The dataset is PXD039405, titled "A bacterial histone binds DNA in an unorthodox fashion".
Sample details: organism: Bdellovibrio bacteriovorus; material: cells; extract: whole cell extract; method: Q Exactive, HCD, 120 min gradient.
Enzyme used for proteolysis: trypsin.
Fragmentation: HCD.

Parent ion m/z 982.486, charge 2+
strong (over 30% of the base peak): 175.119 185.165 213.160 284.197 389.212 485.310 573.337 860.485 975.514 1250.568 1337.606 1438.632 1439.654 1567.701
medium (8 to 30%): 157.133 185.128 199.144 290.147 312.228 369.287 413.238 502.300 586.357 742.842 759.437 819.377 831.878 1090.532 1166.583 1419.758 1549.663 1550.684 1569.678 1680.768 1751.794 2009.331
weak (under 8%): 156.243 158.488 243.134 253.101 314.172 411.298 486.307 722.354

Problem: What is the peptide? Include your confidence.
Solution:
1. VLAIETSC[+57.0215]DDTSVAIVDR [almost certain, 99%]

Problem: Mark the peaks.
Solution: 157.13 int LA-CO, 175.12 y1, 185.13 int LA, 185.17 a2, 213.16 b2, 243.13 int IE, 284.20 b3, 290.15 y2, 314.17 int AIE, 389.21 y3, 502.30 y4, 573.34 y5, 759.44 y7, 831.88 y15-H2O++, 860.49 y8, 975.51 y9, 1090.53 y10, 1250.57 y11, 1337.61 y12, 1438.63 y13, 1549.66 y14-H2O, 1550.68 y14-NH3, 1567.70 y14, 1680.77 y15, 1751.79 y16
Apparently also in the isolation window: VVLVVNTASQC[+57.0215]GFTPQLK (2+), giving 199.14 b2, 312.23 b3, 411.30 b4, 485.31 y4, 586.36 y5